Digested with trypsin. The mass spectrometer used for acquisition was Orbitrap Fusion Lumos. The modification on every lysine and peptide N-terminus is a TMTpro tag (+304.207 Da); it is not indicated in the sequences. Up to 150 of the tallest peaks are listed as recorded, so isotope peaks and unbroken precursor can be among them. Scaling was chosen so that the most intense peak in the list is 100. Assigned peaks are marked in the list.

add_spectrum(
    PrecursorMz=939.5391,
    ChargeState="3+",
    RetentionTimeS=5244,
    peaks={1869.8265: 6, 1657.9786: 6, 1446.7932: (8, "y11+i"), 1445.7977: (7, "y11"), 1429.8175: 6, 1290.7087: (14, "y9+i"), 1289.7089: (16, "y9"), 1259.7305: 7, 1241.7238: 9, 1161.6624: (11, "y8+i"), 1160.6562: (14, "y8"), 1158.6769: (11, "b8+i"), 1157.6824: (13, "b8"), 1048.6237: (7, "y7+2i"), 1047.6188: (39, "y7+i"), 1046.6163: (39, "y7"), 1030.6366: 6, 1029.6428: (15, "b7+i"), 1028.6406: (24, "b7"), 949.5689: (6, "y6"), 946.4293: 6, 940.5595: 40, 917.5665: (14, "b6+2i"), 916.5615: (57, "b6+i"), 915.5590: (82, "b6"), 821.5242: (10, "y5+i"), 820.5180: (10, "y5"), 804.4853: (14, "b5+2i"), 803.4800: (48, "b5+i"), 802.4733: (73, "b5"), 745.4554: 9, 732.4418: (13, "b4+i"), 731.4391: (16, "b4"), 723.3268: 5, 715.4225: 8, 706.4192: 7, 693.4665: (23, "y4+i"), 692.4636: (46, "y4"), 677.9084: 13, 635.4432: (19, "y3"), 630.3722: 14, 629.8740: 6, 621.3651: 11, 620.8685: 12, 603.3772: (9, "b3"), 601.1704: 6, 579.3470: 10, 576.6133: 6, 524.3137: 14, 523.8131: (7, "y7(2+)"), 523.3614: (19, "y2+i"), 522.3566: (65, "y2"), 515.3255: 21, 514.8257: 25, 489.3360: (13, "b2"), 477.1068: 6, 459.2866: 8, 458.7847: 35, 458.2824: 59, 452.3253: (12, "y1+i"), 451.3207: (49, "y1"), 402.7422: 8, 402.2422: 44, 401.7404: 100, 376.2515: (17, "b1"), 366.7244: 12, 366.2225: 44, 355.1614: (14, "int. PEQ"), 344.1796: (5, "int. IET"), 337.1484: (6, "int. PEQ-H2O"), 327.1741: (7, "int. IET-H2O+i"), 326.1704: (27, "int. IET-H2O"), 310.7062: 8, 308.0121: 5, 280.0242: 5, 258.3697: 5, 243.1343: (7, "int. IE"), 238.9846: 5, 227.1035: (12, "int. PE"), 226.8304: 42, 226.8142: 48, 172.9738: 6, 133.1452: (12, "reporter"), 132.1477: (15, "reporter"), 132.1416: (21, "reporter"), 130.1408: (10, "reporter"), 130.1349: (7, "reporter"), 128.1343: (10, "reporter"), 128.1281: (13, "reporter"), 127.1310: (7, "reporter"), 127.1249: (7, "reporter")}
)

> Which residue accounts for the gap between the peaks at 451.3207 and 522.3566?
For a gap of 71.0359, the match is alanine (A), with residue mass 71.0371.

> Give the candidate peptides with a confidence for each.
ALNQAIIETLGVENPEQGLAK (near certain, 99%)

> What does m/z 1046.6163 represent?
m/z 1046.6163: y7, the last 7 residues (PEQGLAK), charge 1+.

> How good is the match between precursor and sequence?
Expected m/z 939.5386; deviation +0.5 ppm.